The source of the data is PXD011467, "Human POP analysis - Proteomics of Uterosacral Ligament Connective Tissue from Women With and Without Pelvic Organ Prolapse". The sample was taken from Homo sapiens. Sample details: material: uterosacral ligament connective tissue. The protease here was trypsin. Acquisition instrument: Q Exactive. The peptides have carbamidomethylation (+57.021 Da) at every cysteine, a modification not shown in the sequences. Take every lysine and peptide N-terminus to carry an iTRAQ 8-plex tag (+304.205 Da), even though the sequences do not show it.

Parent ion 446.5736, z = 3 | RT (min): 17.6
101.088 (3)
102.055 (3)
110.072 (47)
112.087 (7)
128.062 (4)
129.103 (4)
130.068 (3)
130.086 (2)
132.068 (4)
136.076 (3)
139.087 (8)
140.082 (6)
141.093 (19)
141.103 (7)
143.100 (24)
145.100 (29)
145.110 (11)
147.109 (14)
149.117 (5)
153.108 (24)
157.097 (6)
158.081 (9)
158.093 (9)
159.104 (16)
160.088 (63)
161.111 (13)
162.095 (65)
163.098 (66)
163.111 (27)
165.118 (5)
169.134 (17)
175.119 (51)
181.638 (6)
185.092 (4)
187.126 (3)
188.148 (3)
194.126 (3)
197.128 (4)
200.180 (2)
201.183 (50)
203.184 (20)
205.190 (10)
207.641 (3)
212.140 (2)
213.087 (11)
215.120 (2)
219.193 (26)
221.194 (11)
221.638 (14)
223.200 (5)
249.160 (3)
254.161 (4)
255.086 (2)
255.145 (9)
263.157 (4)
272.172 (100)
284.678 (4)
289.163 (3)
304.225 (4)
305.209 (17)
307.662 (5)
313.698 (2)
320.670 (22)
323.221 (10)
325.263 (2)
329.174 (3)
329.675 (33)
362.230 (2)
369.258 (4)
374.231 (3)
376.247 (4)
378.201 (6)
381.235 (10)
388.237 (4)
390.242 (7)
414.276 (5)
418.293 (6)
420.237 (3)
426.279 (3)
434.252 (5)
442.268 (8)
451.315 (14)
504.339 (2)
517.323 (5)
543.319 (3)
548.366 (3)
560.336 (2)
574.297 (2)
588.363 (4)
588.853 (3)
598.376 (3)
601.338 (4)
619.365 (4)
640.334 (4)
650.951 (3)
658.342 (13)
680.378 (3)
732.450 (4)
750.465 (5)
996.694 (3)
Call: HTDPVPDPR
Confidence in the match: high, 95%
Monoisotopic mass: 1336.7042 Da
Precursor error: -3.9 ppm
Share of listed intensity explained: 32%
From protein: Sarcoplasmic/endoplasmic reticulum calcium ATPase 2 (ATP2A2, P16615)
Residues: 190-198
Taxon: Homo sapiens
Fragment ions: y1 (175.119), y2 (272.172), y6 (680.378), b1 (442.268), b1++ (221.638), b2 (543.319), b3 (658.342), b3++ (329.675), b4++ (378.201), y1-NH3 (158.093), y2-H2O (254.161), y2-NH3 (255.145), b2-H2O++ (263.157), b3-H2O (640.334), b3-H2O++ (320.670), a1 (414.276), imm(H) (110.072), imm(R-NH3) (112.087), intact tag (305.209)